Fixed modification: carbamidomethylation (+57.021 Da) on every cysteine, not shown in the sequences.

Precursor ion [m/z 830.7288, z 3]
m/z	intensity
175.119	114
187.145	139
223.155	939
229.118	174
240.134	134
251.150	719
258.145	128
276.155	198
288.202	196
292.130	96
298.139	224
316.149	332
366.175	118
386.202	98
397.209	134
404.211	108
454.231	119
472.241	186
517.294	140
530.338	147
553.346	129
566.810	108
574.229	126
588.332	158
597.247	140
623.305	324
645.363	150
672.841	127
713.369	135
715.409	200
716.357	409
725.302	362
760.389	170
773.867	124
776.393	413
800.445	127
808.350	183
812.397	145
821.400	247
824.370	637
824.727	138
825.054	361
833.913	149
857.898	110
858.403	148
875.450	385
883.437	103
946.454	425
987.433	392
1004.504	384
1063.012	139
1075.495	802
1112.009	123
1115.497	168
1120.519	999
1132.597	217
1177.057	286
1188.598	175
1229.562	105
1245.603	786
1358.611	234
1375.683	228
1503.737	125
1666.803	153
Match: HIDCAQVYQNEKEVGMALQEK (secure, 99%)
Mods: only the fixed ones
Theoretical neutral mass: 2489.1679 Da
Mass error: -1.3 ppm
Intensity explained: 58%
Cleavages seen: 16 of 20
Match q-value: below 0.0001
Protein match: aldose reductase (Akr1b1, G3HH30)
Measured neutral mass: 2489.165 Da
Stretches of unproven order: C4-A5, N10-E11, G15-M16, E20-K21
Fragment ions:
175.119	114	?
187.145	139	?
223.155	939	a2
229.118	174	internal ID
240.134	134	?
251.150	719	b2
258.145	128	y2-H2O
276.155	198	y2
288.202	196	?
292.130	96	internal YQ
298.139	224	?
316.149	332	?
366.175	118	b3
386.202	98	y3-H2O
397.209	134	?
404.211	108	y3
454.231	119	?
472.241	186	?
517.294	140	y4
530.338	147	?
553.346	129	?
566.810	108	y10++
574.229	126	?
588.332	158	y5
597.247	140	b5
623.305	324	?
645.363	150	?
672.841	127	?
713.369	135	?
715.409	200	?
716.357	409	?
725.302	362	b6
760.389	170	?
773.867	124	?
776.393	413	y7
800.445	127	?
808.350	183	b13++
812.397	145	?
821.400	247	?
824.370	637	b7
824.727	138	parent-H2O+++
825.054	361	parent-NH3+++
833.913	149	y14++
857.898	110	b14++
858.403	148	b14++ M+1
875.450	385	y8
883.437	103	y15++
946.454	425	?
987.433	392	b8
1004.504	384	y9
1063.012	139	y18++
1075.495	802	?
1112.009	123	y19-NH3++
1115.497	168	b9
1120.519	999	y19++
1132.597	217	y10
1177.057	286	y20++
1188.598	175	?
1229.562	105	?
1245.603	786	?
1358.611	234	?
1375.683	228	y12
1503.737	125	y13
1666.803	153	y14

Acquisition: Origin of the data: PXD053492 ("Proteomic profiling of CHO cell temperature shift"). The sample was sourced from Cricetulus griseus. Protease for the digest: trypsin. Acquisition: HCD on Orbitrap Eclipse.